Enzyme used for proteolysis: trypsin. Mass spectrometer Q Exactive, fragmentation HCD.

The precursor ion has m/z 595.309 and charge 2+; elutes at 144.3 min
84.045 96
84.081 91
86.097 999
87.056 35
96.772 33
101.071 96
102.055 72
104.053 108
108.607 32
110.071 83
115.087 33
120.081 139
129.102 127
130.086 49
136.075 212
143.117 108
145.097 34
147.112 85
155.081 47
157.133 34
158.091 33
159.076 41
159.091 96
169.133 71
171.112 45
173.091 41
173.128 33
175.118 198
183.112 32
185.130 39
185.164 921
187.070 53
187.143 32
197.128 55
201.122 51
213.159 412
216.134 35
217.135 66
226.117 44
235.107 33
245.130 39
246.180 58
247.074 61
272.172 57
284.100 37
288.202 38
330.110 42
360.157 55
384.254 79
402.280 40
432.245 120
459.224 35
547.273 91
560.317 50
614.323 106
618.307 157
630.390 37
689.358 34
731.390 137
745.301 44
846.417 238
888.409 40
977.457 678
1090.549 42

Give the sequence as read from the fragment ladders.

Precursor: m/z 595.309; charge: 2+; neutral mass: 1188.603 Da.

Reading from the C-terminal end, the y series starts at water plus a proton (19.018):
y1 147.112: +128.094 = K
y2 246.180: +99.068 = V
y(n) 432.245: +186.065 = a gap, perhaps W, or A + D, or E + G
y(n) 547.273: +115.028 = D
y(n) 618.307: +71.034 = A
y(n) 731.390: +113.083 = L/I
y(n) 846.417: +115.027 = D
y(n) 977.457: +131.040 = M
y(n) 1090.549: +113.092 = L/I
Subtracting the last y ion from MH+: 99.06 = V

For the b series, read from the N-terminus and start from a proton (1.007):
b2 213.159: +212.152 = a gap, perhaps L/I + V
b4 459.224: +246.065 = a gap, perhaps D + M

Result: VLMDLAD[gap 186.065]VK, incomplete where a mass is shown. L = Leu or Ile.

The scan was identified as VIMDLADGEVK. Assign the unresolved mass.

The gap of 186.065 is GE, calculated 186.064.
The peptide's calculated mass is 1188.606 Da.

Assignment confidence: high, 99%
Peak identities: 84.05 (Imm-E-18) | 84.08 (Imm-K-17) | 86.10 (Imm-L/I) | 102.06 (Imm-E) | 104.05 (Imm-M) | 129.10 (y1-18) | 130.09 (y1-17) | 147.11 (y1) | 157.13 (internal LA-28) | 159.08 (internal AD-28) | 185.13 (internal LA) | 185.16 (a2) | 187.07 (internal AD) | 213.16 (b2) | 217.14 (internal IM-28) | 245.13 (internal IM) | 246.18 (y2) | 247.07 (internal MD) | 360.16 (internal IMD) | 432.25 (y4) | 459.22 (b4) | 547.27 (y5) | 618.31 (y6) | 731.39 (y7) | 846.42 (y8) | 977.46 (y9) | 1090.55 (y10)